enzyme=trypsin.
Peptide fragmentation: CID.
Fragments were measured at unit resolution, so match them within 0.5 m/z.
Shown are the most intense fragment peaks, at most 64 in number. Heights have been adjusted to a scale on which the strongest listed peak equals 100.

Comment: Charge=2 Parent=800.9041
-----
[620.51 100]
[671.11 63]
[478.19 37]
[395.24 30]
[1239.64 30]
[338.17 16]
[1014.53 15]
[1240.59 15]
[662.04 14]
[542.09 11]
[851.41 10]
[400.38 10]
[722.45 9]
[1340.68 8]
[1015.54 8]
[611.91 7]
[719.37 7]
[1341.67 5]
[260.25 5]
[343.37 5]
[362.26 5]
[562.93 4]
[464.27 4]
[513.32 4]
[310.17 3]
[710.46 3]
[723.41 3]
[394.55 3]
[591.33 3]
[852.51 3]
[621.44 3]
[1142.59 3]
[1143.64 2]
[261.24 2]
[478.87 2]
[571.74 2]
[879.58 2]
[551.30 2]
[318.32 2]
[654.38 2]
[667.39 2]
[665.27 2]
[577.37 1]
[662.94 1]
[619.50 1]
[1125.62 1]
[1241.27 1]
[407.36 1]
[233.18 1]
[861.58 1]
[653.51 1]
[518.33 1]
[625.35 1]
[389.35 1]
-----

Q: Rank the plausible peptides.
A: FITPQYEGNSGFLK, 99%

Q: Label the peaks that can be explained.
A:
260.25  y_2
464.27  y_4
722.45  y_7
851.41  y_8
1014.53  y_9
1142.59  y_10
1239.64  y_11
620.51  y_11++
1340.68  y_12
671.11  y_12++
261.24  b_2
362.26  b_3
1341.67  b_12
562.93  y_10-H2O++
662.04  y_12-H2O++
233.18  a_2
723.41  y_7 M+1
852.51  y_8 M+1
1015.54  y_9 M+1
1143.64  y_10 M+1
1240.59  y_11 M+1

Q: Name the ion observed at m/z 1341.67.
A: Ion b_12 is the peak at m/z 1341.67: the first 12 residues (FITPQYEGNSGF), charge 1+.

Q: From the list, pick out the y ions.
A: y2, y4, y7, y8, y9, y10, y11 and y12.

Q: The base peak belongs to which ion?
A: Peak m/z 620.51 -> y_11++: the last 11 residues (PQYEGNSGFLK), charge 2+.